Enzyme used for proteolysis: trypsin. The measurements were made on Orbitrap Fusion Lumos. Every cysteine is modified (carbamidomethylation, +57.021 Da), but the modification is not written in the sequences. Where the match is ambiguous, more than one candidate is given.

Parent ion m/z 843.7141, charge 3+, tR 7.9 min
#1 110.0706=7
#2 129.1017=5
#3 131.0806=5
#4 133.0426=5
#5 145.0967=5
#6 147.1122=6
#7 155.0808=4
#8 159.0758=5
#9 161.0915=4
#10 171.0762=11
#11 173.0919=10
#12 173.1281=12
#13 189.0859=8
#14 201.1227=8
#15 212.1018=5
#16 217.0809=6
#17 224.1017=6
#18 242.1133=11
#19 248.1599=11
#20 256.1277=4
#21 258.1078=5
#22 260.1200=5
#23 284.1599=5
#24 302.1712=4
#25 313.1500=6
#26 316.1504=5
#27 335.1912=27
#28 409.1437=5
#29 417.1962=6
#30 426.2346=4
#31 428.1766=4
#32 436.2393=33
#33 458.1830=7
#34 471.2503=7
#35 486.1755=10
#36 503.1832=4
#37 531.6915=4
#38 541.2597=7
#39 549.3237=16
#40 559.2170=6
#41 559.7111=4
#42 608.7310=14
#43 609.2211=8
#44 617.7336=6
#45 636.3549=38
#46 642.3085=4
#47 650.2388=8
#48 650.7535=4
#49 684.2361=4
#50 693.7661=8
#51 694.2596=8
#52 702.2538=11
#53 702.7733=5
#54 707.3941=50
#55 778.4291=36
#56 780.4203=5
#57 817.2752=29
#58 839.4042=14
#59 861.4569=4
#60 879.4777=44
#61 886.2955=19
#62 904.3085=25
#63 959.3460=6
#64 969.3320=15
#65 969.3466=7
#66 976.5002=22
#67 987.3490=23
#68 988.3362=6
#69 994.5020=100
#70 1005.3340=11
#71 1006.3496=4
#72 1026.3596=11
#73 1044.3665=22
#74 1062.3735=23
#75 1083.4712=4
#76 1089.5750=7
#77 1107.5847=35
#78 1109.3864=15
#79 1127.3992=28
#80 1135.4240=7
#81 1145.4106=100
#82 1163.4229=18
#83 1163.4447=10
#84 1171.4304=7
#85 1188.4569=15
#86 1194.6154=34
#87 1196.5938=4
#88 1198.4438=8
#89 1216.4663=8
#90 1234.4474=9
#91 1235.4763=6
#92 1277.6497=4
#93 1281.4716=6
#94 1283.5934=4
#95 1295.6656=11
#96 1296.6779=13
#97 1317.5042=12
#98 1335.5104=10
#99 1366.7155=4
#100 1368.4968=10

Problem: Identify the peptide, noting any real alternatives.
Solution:
* CSTHSEDSTGTATSLDTAASLTSTK: 99%

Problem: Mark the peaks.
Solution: 147.1122: y(1), 248.1599: y(2), 335.1912: y(3), 436.2393: y(4), 549.3237: y(5), 636.3549: y(6), 707.3941: y(7), 778.4291: y(8), 879.4777: y(9), 994.5020: y(10), 1107.5847: y(11), 1194.6154: y(12), 1295.6656: y(13), 486.1755: b(4), 702.2538: b(6), 817.2752: b(7), 409.1437: b(7)++, 904.3085: b(8), 503.1832: b(9)++, 1062.3735: b(10), 531.6915: b(10)++, 1163.4229: b(11), 617.7336: b(12)++, 1335.5104: b(13), 129.1017: y(1)-H2O, 976.5002: y(10)-H2O, 1089.5750: y(11)-H2O, 1277.6497: y(13)-H2O, 684.2361: b(6)-H2O, 886.2955: b(8)-H2O, 987.3490: b(9)-H2O, 1044.3665: b(10)-H2O, 1145.4106: b(11)-H2O, 608.7310: b(12)-H2O++, 1317.5042: b(13)-H2O, 702.7733: b(14)-H2O++, 133.0426: a(1), 458.1830: a(4), 1135.4240: a(11), 131.0806: int TG-CO, 145.0967: int TA-CO, 155.0808: int TA-H2O, 159.0758: int TG, 161.0915: int ST-CO, 171.0762: int ST-H2O, 173.0919: int TA, 173.1281: int SL-CO, 189.0859: int ST, 201.1227: int SL, 217.0809: int SE, 284.1599: int TSL-H2O, 302.1712: int TSL, 316.1504: int SLD, 417.1962: int TSLD, 110.0706: imm(H), 1296.6779: y(13) iso1

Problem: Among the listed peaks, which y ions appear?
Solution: y1, y2, y3, y4, y5, y6, y7, y8, y9, y10, y11, y12 and y13.